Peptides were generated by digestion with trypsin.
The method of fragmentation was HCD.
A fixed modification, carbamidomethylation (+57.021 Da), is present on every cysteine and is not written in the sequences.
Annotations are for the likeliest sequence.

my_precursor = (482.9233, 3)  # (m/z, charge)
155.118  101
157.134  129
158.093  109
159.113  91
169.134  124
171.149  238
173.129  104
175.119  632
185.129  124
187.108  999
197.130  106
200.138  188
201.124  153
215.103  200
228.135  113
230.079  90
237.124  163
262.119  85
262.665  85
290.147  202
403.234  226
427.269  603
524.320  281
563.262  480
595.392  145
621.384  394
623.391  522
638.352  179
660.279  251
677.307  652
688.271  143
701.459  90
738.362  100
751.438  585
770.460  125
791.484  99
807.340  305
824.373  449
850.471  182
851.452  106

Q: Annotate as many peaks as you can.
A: 175.119: y1, 290.147: y2, 403.234: y3, 563.262: y4, 677.307: y5, 824.373: y6, 427.269: b4, 524.320: b5, 262.665: b5++, 623.391: b6, 770.460: b7, 158.093: y1-NH3, 660.279: y5-NH3, 807.340: y6-NH3, 595.392: a6, 169.134: int(PV-CO), 197.130: int(PV), 200.138: int(IN-CO), 228.135: int(IN), 262.119: int(FN)

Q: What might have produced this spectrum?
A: KINAPVFNCLDR
ID confidence: confident, 99%